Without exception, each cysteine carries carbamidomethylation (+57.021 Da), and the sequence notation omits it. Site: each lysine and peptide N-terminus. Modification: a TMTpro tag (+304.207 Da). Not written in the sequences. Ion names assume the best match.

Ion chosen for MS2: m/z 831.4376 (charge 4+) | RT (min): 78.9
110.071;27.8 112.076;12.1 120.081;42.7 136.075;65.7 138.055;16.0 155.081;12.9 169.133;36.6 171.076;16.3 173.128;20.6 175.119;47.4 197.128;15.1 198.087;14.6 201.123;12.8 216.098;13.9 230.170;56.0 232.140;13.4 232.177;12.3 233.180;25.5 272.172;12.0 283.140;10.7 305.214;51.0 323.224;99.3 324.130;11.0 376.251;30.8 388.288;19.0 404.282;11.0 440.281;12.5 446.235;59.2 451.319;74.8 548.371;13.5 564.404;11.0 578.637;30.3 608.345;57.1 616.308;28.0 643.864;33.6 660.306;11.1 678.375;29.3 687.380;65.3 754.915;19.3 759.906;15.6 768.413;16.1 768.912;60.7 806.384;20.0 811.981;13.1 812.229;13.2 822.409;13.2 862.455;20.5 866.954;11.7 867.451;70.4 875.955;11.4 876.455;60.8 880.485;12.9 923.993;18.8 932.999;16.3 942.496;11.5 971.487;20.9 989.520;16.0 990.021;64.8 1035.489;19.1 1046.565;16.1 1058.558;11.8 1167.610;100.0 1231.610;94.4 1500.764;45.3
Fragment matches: 175.119 is y1 +R; 446.235 is y4 +PSS; 806.384 is y7 +NM(+15.99)V; 1035.489 is y9 +TQ; 1231.610 is y11 +PV; 616.308 is y11^2+; 608.345 is b5^2+; 643.864 is b6^2+ +A; 687.380 is b7^2+ +S; 768.912 is b8^2+ +Y; 876.455 is b10^2+ +QS; 932.999 is b11^2+ +I; 990.021 is b12^2+ +N; 1046.565 is b13^2+ +I; 971.487 is y9-CH4SO; 1167.610 is y11-CH4SO; 678.375 is b7-H2O^2+; 759.906 is b8-H2O^2+; 867.451 is b10-H2O^2+; 923.993 is b11-H2O^2+; 169.133 is PV-CO internal; 173.128 is SI-CO internal; 197.128 is PV internal; 198.087 is QS-H2O internal; 201.123 is SI internal; 216.098 is QS internal; 120.081 is imm F; 136.075 is imm Y; 305.214 is intact tag
Peptide: EKFSDASYQSINIPVTQNM(+15.99)VPSSR
Probability correct: 98%
Elemental formula: C132[13C]14H234N34[15N]4O47S | Precursor mass error: +1.6 ppm | Source protein: Complement C5 (C5, P01031) | Species: Homo sapiens | Order taken from the database: E1-D5, Q9-S10, P14-V15, T16-Q17, N18-V20, P21-S23

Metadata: Sample source (organism): Homo sapiens. Digestion of the proteins employed trypsin. Setup: Orbitrap Exploris 480, HCD.